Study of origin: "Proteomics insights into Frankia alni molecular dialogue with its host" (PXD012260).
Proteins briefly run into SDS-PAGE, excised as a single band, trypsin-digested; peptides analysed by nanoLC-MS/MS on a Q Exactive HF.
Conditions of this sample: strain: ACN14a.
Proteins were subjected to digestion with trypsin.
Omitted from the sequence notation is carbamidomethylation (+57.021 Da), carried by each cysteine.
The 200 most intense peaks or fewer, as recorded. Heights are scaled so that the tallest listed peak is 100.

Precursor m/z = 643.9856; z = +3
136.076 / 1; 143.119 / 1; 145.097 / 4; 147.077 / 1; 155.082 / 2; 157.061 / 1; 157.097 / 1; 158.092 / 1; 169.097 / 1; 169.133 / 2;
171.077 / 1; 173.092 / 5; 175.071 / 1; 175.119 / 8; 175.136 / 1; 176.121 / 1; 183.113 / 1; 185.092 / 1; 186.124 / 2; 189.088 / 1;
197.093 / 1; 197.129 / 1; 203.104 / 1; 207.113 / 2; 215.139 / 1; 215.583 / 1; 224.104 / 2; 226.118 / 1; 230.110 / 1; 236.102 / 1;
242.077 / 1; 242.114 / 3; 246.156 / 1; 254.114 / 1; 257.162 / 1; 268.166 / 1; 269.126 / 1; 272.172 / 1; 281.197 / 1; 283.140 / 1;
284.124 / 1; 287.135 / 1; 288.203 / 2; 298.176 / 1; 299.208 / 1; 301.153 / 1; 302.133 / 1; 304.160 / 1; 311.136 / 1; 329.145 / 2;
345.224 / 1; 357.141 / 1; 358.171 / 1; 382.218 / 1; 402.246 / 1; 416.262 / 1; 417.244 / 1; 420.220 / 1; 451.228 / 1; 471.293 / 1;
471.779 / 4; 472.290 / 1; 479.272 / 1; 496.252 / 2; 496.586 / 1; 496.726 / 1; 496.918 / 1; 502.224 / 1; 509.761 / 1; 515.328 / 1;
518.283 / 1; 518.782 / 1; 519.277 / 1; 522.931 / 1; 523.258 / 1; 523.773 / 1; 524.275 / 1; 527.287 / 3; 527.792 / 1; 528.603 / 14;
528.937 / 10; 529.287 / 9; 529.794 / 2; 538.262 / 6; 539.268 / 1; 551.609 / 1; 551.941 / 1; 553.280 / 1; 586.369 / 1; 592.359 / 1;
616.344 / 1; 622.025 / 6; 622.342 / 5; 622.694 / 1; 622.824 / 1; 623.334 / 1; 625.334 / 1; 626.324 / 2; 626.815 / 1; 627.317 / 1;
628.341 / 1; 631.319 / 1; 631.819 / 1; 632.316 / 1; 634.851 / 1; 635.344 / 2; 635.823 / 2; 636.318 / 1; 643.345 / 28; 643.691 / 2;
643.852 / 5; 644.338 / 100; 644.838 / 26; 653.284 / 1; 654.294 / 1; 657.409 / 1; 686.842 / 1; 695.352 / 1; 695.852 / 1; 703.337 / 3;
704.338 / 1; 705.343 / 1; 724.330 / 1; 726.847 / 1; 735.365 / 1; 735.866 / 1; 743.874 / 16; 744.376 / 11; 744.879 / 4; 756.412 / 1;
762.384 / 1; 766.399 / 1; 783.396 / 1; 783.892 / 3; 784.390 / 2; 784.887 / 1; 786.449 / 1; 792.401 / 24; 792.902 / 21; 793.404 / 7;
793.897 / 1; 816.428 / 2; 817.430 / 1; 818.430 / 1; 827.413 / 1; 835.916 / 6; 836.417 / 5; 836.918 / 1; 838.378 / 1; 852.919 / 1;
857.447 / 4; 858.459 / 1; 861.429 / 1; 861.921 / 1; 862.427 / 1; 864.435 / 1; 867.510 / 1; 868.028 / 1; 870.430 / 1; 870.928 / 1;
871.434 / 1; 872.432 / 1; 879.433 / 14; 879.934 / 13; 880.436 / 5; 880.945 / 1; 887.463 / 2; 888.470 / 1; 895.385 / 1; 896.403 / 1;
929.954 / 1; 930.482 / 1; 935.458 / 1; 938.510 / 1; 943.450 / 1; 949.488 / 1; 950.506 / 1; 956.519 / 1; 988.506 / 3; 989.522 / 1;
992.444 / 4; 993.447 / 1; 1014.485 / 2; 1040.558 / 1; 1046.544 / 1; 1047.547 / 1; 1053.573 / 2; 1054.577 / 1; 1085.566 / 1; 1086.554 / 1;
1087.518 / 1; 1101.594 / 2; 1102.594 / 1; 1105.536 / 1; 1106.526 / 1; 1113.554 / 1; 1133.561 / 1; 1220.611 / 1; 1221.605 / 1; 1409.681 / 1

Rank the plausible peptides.
  ATSSPPQRLPGNADSFER (confidence 99%)

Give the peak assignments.
- y1, 175.119
- y2, 304.160
- y3, 451.228
- y3²⁺, 226.118
- y4, 538.262
- y5, 653.284
- y6, 724.330
- y7, 838.378
- y8, 895.385
- y9, 992.444
- y9²⁺, 496.726
- y10, 1105.536
- y11²⁺, 631.319
- y12²⁺, 695.352
- y13²⁺, 743.874
- y14²⁺, 792.401
- y15²⁺, 835.916
- y16²⁺, 879.433
- y17²⁺, 929.954
- b2, 173.092
- b9, 938.510
- b10²⁺, 518.283
- y1-NH3, 158.092
- y2-NH3, 287.135
- y10-H2O, 1087.518
- y13-NH3²⁺, 735.365
- y14-H2O²⁺, 783.396
- y14-NH3²⁺, 783.892
- y16-H2O²⁺, 870.430
- y16-NH3²⁺, 870.928
- b2-H2O, 155.082
- b3-H2O, 242.114
- b4-H2O, 329.145
- a2, 145.097
- internal-SS-CO, 147.077
- internal-SS-H2O, 157.061
- internal-SP-CO, 157.097
- internal-TS-H2O, 171.077
- internal-SS, 175.071
- internal-SP, 185.092
- internal-TS, 189.088
- internal-LPG, 268.166
- internal-PGN, 269.126
- internal-PQR, 382.218
- internal-PPQR, 479.272
- internal-PPQRL, 592.359
- y1+i, 176.121
- b10²⁺+i, 518.782
- y4+i, 539.268
- y11²⁺+i, 631.819
- y11²⁺+2i, 632.316
- y12²⁺+i, 695.852
- y13-NH3²⁺+i, 735.866
- y13²⁺+i, 744.376
- y13²⁺+2i, 744.879
- y14-NH3²⁺+i, 784.390
- y14-NH3²⁺+2i, 784.887
- y14²⁺+i, 792.902
- y14²⁺+2i, 793.404
- y15²⁺+i, 836.417
- y15²⁺+2i, 836.918
- y16-NH3²⁺+i, 871.434
- y16²⁺+i, 879.934
- y16²⁺+2i, 880.436
- y16²⁺+3i, 880.945
- y9+i, 993.447